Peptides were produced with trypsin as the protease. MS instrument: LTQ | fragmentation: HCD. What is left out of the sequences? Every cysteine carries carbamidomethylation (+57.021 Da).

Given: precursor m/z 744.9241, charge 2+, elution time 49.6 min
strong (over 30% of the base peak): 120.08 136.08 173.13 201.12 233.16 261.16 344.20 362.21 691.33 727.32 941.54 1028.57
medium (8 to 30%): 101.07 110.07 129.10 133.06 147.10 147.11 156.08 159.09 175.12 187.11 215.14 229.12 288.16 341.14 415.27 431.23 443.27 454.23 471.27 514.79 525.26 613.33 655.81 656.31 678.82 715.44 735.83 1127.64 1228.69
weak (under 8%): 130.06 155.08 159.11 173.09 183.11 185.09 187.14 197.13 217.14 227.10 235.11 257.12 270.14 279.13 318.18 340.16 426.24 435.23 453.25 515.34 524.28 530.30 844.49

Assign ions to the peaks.
101.07 [imm. Q]; 120.08 [imm. F]; 159.11 [internal VS-CO]; 173.13 [internal TV-CO]; 175.12 [y1]; 183.11 [internal TV-H2O]; 185.09 [internal SP]; 187.11 [internal VS]; 187.14 [internal LT-CO]; 197.13 [internal LT-H2O]; 201.12 [internal TV]; 215.14 [internal LT]; 227.10 [internal PE]; 233.16 [a2]; 261.16 [b2]; 270.14 [internal TVS-H2O]; 288.16 [internal TVS]; 344.20 [b3-H2O]; 362.21 [b3]; 443.27 [b4-H2O]; 471.27 [y8++]; 514.79 [y9++]; 715.44 [y6]; 844.49 [y7]; 941.54 [y8]; 1028.57 [y9]; 1127.64 [y10]; 1228.69 [y11]

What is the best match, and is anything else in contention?
FLTVSPESIQLVR (secure, 99%)

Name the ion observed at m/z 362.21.
The signal at m/z 362.21 is annotated b3: the first 3 residues (FLT), charge 1+.